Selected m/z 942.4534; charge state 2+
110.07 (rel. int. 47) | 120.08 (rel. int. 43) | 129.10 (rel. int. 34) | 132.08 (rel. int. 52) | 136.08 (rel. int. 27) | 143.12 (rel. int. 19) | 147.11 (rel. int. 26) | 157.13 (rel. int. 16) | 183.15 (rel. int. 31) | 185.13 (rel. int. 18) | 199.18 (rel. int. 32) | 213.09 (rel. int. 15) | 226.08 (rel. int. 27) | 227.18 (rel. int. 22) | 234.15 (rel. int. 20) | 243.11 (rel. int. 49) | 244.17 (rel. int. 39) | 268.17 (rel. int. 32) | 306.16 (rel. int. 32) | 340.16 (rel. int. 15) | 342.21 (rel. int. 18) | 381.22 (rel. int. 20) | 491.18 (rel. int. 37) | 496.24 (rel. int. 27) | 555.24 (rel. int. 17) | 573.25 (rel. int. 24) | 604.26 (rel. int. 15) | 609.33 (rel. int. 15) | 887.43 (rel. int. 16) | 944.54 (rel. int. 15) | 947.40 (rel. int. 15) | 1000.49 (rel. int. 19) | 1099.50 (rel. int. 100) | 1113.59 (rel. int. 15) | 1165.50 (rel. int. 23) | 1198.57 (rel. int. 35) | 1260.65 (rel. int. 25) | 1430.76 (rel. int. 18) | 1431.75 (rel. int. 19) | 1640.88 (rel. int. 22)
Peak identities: y1 (147.11), y2 (234.15), y4 (496.24), y5 (609.33), y7 (887.43), y9 (1099.50), y10 (1198.57), b2 (185.13), b6 (573.25), y1-H2O (129.10), b6-H2O (555.24), a2 (157.13), int. EIV (342.21), int. PDYD (491.18), int. PDYDI (604.26), Imm-F (120.08), Imm-Y (136.08)
First choice: LADGSEIVPDYDIFDSK [firm, 98%]
Theoretical neutral mass: 1882.8836 Da; Error: +4.6 ppm; Intensity explained: 45%; Bonds covered: 9 of 16; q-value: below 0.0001; Protein match: Protein SEY1 (SEY1, Q9C0L9); Organism: Candida albicans; Precursor neutral mass: 1882.892 Da; Order taken from the database: L1-A2, D3-E6, P9-D10, Y11-D12, F14-D15

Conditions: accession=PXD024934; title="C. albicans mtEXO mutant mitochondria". Source species: Candida albicans. Isolated mitochondria; filter-aided sample preparation with trypsin digestion on 30 kDa spin filters; LC-MS/MS on an LTQ Orbitrap Elite. Sample details: material: isolated mitochondria; extract: FASP trypsin digest. The digestion used trypsin. The measurements used LTQ Orbitrap Elite as the mass spectrometer and HCD for fragmentation.